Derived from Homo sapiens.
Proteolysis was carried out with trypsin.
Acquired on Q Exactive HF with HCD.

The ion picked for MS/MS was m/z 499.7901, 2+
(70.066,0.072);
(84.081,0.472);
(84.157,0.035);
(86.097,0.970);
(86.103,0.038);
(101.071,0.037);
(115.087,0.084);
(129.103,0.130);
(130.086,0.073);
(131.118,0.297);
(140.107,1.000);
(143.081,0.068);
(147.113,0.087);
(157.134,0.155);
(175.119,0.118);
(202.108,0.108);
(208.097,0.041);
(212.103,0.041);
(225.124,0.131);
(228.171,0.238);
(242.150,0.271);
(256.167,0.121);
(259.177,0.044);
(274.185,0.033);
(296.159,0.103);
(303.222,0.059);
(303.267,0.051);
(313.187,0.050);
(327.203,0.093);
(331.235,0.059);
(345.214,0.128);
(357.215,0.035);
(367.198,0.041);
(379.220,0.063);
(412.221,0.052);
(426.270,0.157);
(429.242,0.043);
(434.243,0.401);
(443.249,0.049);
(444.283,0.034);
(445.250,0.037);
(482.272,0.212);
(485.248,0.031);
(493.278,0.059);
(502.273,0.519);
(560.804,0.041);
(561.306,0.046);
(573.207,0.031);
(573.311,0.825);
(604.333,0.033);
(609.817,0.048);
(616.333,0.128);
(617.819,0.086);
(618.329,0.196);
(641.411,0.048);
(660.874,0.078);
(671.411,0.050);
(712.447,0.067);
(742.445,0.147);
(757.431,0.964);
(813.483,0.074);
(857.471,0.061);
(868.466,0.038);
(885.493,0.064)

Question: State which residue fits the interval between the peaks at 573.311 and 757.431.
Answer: The separation is 184.120, consistent with lysine (K) with propionylation at residue mass 184.121.

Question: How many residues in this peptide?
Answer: 9 residues.

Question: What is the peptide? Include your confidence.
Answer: IQK[+56.0262]AGGNVR (prob. 0.90)

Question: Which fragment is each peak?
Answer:
86.10,Imm-L/I
757.43,y7
573.31,y6
502.27,y5
242.15,b2
228.17,K[+56.0262]A-CO internal
426.27,b3
225.12,b2-NH3
256.17,K[+56.0262]A internal
175.12,y1
885.49,y8
379.22,y7++
313.19,QK[+56.0262] internal
443.25,y8++
868.47,y8-NH3
445.25,y4
101.07,Imm-Q
274.19,y2
485.25,y5-NH3

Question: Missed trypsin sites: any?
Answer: Missed sites: 0.

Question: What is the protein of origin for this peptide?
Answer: Integrin-linked kinase-associated serine/threonine phosphatase 2C (ILKAP, Q9H0C8), residues 271 to 279.

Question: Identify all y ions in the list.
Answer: y1, y2, y4, y5, y6, y7 and y8.